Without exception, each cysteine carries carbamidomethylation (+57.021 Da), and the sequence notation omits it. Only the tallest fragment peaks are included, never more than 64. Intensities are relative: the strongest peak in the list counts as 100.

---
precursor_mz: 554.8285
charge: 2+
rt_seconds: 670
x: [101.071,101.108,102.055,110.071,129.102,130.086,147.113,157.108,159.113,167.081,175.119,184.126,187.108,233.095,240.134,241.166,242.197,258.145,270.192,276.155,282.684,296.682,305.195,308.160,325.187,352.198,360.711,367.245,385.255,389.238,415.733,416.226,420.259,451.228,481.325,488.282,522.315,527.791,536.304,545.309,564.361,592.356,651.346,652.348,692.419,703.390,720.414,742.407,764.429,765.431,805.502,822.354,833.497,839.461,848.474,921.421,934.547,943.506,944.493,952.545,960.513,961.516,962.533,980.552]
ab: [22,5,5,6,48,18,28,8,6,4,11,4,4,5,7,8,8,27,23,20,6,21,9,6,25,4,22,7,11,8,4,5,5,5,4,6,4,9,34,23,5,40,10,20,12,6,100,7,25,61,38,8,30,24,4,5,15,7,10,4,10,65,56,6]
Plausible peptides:
1. RLPPQQIEK 99%
Elemental formula: C49H85N15O14; Monoisotopic mass: 1107.6400 Da; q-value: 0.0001; Source protein: F-actin-capping protein subunit beta (CAPZB, P47756); Location: 15-23; Observed mass: 1107.642 Da; Order not fixed by the main ion series: P4-Q5
Annotated peaks:
  720.414 b6
  962.533 b8
  129.102 y1-H2O
  592.356 b5
  805.502 a7
  833.497 b7
  147.113 y1
  258.145 y2-H2O
  839.461 y7
  270.192 b2
  101.071 immonium Q
  360.711 b6(2+)
  296.682 b5(2+)
  276.155 y2
  130.086 y1-NH3
  934.547 a8
  692.419 a6
  389.238 y3
  242.197 a2
  742.407 y6
  367.245 b3
  703.390 b6-NH3
  451.228 internal-PPQQ
  101.108 immonium K
  102.055 immonium E
  564.361 a5
  952.545 y8
  352.198 b6-NH3(2+)

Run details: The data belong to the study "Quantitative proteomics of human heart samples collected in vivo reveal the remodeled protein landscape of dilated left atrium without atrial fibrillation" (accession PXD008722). Species: Homo sapiens. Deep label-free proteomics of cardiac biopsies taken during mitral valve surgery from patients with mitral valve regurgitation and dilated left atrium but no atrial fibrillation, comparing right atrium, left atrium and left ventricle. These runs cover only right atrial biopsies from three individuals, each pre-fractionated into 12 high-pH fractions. Recorded for this sample: material: right atrium biopsy; clinical group: mitral valve regurgitation; fraction: 8. Digestion enzyme: trypsin. The instrument in this experiment was Q Exactive; ions were fragmented by HCD.